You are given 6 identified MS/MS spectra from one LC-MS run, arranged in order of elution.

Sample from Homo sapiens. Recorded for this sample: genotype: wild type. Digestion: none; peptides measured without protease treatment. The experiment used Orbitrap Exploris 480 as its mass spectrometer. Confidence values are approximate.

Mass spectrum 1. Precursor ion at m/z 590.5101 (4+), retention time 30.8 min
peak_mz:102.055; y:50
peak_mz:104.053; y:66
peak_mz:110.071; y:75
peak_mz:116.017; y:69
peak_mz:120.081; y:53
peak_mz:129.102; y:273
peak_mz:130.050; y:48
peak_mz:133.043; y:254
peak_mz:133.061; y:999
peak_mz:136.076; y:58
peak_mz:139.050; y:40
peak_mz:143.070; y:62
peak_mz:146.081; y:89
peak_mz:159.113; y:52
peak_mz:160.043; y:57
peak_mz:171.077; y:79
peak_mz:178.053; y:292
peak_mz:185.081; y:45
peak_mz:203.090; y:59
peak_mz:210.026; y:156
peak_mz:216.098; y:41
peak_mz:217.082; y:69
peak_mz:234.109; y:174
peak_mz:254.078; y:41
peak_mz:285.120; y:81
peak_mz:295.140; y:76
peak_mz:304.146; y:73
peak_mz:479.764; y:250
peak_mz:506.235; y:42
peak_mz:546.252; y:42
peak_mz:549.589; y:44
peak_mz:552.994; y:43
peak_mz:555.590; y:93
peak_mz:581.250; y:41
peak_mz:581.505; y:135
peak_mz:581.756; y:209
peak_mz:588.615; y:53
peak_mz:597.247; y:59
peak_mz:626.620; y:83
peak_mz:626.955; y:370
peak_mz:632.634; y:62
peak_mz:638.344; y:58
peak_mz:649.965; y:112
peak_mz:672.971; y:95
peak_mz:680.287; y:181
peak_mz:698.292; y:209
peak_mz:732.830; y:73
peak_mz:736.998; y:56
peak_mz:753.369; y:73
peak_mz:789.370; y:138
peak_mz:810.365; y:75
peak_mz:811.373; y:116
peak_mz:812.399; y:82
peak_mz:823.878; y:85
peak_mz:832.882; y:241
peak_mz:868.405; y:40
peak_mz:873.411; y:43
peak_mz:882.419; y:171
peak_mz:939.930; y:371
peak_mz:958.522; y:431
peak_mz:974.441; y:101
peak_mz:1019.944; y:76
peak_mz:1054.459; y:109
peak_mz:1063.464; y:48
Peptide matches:
#1 MKDQC(+57.02)DKC(+57.02)REILSVDC(+57.02)STN	90%
Precursor mass error: +1.7 ppm | Share of listed intensity explained: 44% | Cleavages seen: 8 of 18 | Source protein: Clusterin (CLU, P10909) | Residues: 298-316 | Taxon: Homo sapiens | Precursor neutral mass: 2358.011 Da
Fragment ions: 133.061 y(1); 234.109 y(2); 732.830 b(11)^2; 789.370 b(12)^2; 832.882 b(13)^2; 555.590 b(13)^3; 882.419 b(14)^2; 588.615 b(14)^3; 939.930 b(15)^2; 626.955 b(15)^3; 1019.944 b(16)^2; 1063.464 b(17)^2; 216.098 y(2)-H2O; 217.082 y(2)-NH3; 823.878 b(13)-H2O^2; 873.411 b(14)-H2O^2; 1054.459 b(17)-H2O^2; 102.055 immonium E; 104.053 immonium M; 133.043 immonium C(cam)
Probable second peptide in the scan: HADIC(+57.02)TLPDTEKQIK (3+), giving 597.247 b(5); 698.292 b(6); 811.373 b(7); 958.522 y(8)

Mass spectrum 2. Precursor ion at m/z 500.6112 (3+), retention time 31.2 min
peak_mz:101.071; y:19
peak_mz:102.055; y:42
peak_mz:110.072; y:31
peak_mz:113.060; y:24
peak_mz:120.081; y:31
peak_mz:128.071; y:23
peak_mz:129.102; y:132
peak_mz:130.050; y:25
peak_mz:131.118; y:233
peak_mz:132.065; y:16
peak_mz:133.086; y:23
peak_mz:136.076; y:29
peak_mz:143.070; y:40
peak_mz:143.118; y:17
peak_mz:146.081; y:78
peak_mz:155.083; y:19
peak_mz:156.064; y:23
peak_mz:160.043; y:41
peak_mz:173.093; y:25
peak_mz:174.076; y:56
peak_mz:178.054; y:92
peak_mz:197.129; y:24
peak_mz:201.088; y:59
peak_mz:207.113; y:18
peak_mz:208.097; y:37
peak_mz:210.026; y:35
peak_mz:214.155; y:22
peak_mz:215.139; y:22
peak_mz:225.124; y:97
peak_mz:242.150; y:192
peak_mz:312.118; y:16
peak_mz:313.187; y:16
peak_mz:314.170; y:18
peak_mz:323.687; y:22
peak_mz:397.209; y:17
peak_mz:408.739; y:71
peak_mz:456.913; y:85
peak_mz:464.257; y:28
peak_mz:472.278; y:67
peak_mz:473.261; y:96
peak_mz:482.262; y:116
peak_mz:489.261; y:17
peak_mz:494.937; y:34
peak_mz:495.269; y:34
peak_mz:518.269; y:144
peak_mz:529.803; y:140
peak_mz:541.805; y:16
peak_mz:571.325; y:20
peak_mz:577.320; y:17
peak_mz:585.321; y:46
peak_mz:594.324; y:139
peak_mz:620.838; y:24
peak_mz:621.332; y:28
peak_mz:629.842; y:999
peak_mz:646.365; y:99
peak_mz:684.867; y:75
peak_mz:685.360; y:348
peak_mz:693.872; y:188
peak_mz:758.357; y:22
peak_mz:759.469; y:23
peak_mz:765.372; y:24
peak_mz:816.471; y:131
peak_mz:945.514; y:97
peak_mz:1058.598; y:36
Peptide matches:
#1 LQAEIEGLKGQRAS	99%
Precursor mass error: +0.9 ppm | Share of listed intensity explained: 68% | Cleavages seen: 8 of 13 | Source protein: Keratin, type II cytoskeletal 8 (KRT8, P05787) | Residues: 317-330 | Taxon: Homo sapiens | Precursor neutral mass: 1498.812 Da
Fragment ions: 518.269 y(5); 646.365 y(6); 323.687 y(6)^2; 816.471 y(8); 408.739 y(8)^2; 945.514 y(9); 473.261 y(9)^2; 1058.598 y(10); 529.803 y(10)^2; 594.324 y(11)^2; 629.842 y(12)^2; 693.872 y(13)^2; 242.150 b(2); 313.187 b(3); 464.257 y(9)-H2O^2; 585.321 y(11)-H2O^2; 620.838 y(12)-H2O^2; 621.332 y(12)-NH3^2; 684.867 y(13)-H2O^2; 685.360 y(13)-NH3^2; 225.124 b(2)-NH3; 214.155 a(2); 494.937 prec-NH3^3; 173.093 int. AE-CO; 201.088 int. AE; 314.170 int. AEI; 101.071 immonium Q; 102.055 immonium E; 495.269 prec-NH3^3+i

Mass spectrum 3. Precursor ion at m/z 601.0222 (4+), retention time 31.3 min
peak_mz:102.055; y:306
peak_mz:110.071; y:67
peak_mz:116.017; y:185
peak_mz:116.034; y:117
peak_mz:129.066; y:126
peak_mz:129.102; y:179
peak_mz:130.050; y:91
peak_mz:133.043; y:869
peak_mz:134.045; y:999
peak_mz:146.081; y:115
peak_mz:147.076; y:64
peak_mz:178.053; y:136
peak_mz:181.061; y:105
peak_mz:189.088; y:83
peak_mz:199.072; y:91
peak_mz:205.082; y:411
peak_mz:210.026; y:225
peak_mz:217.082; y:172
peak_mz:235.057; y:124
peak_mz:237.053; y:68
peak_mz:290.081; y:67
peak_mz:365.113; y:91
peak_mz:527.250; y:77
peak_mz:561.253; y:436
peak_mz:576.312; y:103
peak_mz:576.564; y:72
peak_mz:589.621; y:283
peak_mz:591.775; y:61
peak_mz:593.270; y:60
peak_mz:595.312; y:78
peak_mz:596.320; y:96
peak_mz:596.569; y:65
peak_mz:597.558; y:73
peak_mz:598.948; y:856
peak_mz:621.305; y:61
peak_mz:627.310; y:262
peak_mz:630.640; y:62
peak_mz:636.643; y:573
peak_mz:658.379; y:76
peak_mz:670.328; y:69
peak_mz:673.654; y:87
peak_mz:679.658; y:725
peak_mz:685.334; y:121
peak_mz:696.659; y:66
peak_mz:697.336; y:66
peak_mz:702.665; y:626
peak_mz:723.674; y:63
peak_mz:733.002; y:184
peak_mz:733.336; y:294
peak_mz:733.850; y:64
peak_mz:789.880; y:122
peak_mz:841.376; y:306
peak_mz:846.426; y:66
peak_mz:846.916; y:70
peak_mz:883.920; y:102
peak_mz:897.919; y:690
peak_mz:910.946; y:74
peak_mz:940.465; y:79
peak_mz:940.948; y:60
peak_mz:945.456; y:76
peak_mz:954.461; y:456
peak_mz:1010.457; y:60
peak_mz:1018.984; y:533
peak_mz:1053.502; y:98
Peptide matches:
#1 TDLTKVHKEC(+57.02)C(+57.02)HGDLLEC(+57.02)AD	90%
Precursor mass error: +3.7 ppm | Share of listed intensity explained: 64% | Cleavages seen: 8 of 19 | Source protein: Albumin (ALB, P02769) | Residues: 259-278 | Taxon: Bos taurus | Precursor neutral mass: 2400.060 Da
Fragment ions: 134.045 y(1); 205.082 y(2); 365.113 y(3); 217.082 b(2); 658.379 b(6); 841.376 b(14)^2; 561.253 b(14)^3; 897.919 b(15)^2; 598.948 b(15)^3; 954.461 b(16)^2; 636.643 b(16)^3; 1018.984 b(17)^2; 679.658 b(17)^3; 733.002 b(18)^3; 116.034 y(1)-H2O; 199.072 b(2)-H2O; 945.456 b(16)-H2O^2; 189.088 a(2); 290.081 int. EC(+57.02); 102.055 immonium E; 110.071 immonium H; 133.043 immonium C(cam); 733.336 b(18)^3+i

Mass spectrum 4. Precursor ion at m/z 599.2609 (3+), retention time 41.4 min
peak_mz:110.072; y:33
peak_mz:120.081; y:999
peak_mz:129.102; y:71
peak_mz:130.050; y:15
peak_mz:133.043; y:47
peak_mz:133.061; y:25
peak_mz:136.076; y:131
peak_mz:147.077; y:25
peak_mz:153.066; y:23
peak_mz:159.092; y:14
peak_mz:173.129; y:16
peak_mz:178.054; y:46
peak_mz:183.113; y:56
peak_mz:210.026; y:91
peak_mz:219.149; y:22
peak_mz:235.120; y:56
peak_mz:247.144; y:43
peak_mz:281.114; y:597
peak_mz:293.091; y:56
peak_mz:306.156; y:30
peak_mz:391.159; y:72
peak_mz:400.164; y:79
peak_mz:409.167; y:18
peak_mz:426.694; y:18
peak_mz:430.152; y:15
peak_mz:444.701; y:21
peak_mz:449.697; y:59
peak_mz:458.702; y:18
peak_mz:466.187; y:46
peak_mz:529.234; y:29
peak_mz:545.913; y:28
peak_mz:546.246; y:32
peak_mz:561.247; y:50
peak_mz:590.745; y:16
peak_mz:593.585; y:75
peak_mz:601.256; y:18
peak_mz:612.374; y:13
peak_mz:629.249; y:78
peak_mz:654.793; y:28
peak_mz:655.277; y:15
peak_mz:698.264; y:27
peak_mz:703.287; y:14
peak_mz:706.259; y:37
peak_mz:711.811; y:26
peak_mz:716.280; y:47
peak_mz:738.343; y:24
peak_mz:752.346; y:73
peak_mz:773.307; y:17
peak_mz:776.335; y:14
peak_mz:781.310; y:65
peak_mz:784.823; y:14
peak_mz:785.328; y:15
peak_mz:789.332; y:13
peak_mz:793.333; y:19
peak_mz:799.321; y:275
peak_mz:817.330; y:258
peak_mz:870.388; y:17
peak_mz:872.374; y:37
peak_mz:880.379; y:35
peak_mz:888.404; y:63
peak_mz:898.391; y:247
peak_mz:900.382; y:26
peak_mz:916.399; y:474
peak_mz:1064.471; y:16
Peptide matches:
#1 (-17.03)-QVYNKC(+57.02)WKFEHC(+57.02)N	99%
Precursor mass error: +0.1 ppm | Share of listed intensity explained: 45% | Cleavages seen: 9 of 12 | Source protein: CD59 glycoprotein (CD59, P13987) | Residues: 59-71 | Taxon: Homo sapiens | Precursor neutral mass: 1794.761 Da
Fragment ions: 133.061 y(1); 293.091 y(2); 430.152 y(3); 706.259 y(5); 590.745 y(8)^2; 654.793 y(9)^2; 711.811 y(10)^2; 793.333 y(11)^2; 776.335 b(6); 752.346 b(11)^2; 817.330 y(6)-NH3; 409.167 y(6)-NH3^2; 703.287 y(10)-NH3^2; 784.823 y(11)-NH3^2; 183.113 a(2); 593.585 prec-NH3^3; 898.391 prec^2; 110.072 immonium H; 120.081 immonium F; 133.043 immonium C(cam); 136.076 immonium Y; 159.092 immonium W; 785.328 y(11)-NH3^2+i

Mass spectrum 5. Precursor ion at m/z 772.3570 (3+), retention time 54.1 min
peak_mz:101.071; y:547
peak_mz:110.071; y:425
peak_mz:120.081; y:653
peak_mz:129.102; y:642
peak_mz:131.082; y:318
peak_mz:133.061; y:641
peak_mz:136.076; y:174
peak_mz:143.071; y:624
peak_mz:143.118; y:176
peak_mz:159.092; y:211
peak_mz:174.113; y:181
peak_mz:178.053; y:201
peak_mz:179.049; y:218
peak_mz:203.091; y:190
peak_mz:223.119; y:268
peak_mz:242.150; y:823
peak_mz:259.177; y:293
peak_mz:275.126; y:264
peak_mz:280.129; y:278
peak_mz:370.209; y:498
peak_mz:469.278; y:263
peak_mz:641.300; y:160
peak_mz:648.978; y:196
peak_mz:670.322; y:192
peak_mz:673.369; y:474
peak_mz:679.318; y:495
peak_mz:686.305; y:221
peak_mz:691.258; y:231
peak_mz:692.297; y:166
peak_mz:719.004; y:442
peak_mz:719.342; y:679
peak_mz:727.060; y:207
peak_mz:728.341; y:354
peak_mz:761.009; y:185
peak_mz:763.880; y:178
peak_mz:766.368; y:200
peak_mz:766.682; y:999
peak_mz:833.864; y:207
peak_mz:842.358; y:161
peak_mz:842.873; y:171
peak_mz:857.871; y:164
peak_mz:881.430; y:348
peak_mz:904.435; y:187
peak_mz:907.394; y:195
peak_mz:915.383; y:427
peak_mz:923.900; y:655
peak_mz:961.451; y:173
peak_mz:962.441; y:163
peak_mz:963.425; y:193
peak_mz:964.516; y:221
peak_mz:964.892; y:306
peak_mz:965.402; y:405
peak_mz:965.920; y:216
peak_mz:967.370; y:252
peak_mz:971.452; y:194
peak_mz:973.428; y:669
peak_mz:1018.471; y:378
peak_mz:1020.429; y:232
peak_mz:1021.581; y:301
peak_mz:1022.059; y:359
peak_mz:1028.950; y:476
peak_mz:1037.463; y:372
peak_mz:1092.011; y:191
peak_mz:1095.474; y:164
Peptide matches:
#1 AGLQVYNKC(+57.02)WKFEHC(+57.02)NFN	99%
Precursor mass error: +3.4 ppm | Share of listed intensity explained: 49% | Cleavages seen: 11 of 17 | Source protein: CD59 glycoprotein (CD59, P13987) | Residues: 56-73 | Taxon: Homo sapiens | Precursor neutral mass: 2314.049 Da
Fragment ions: 133.061 y(1); 280.129 y(2); 691.258 y(5); 967.370 y(7); 1095.474 y(8); 842.358 y(12)^2; 923.900 y(13)^2; 973.428 y(14)^2; 1037.463 y(15)^2; 242.150 b(3); 370.209 b(4); 469.278 b(5); 881.430 b(14)^2; 961.451 b(15)^2; 1018.471 b(16)^2; 1092.011 b(17)^2; 833.864 y(12)-NH3^2; 915.383 y(13)-NH3^2; 1028.950 y(15)-NH3^2; 101.071 a(2); 766.682 prec-NH3^3; 110.071 immonium H; 120.081 immonium F; 136.076 immonium Y; 159.092 immonium W

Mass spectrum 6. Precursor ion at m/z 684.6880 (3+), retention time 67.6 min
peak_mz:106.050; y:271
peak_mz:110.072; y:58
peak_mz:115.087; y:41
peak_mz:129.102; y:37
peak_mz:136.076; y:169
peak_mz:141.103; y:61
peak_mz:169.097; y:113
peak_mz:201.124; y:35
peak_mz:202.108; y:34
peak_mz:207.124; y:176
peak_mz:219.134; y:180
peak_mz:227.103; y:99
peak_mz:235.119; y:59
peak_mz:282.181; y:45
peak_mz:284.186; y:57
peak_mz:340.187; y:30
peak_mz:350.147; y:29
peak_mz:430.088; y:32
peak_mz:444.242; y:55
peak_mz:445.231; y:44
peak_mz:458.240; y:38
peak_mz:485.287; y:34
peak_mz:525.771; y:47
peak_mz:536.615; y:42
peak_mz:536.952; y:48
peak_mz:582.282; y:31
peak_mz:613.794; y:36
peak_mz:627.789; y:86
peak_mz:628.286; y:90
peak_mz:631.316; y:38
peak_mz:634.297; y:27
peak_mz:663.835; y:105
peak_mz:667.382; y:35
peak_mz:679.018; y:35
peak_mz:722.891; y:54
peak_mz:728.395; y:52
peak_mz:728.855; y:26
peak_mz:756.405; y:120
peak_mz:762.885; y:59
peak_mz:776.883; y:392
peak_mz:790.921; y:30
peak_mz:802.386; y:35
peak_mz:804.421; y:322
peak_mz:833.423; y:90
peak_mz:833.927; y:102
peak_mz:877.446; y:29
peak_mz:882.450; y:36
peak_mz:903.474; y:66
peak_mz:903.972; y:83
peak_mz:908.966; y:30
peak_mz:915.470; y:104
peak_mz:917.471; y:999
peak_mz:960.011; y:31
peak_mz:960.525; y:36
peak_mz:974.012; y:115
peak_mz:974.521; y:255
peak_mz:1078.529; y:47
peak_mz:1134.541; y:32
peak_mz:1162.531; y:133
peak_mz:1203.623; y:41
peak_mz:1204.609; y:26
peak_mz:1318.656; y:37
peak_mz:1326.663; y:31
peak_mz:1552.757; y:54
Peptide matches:
#1 APIPHDGNLYPRLYPELS	90%
Precursor mass error: -2.7 ppm | Share of listed intensity explained: 62% | Cleavages seen: 10 of 17 | Source protein: Syntenin-1 (SDCBP, O00560) | Residues: 37-54 | Taxon: Homo sapiens | Precursor neutral mass: 2051.042 Da
Fragment ions: 106.050 y(1); 219.134 y(2); 445.231 y(4); 169.097 b(2); 282.181 b(3); 631.316 b(6); 802.386 b(8); 915.470 b(9); 458.240 b(9)^2; 1078.529 b(10); 722.891 b(13)^2; 804.421 b(14)^2; 917.471 b(16)^2; 974.012 b(17)^2; 201.124 y(2)-H2O; 908.966 b(16)-NH3^2; 141.103 a(2); 679.018 prec-NH3^3; 207.124 int. PH-CO; 227.103 int. PE; 235.119 int. PH; 340.187 int. PEL; 350.147 int. PHD; 634.297 int. PHDGNL; 756.405 int. PRLYPE; 110.072 immonium H; 136.076 immonium Y; 974.521 b(17)^2+i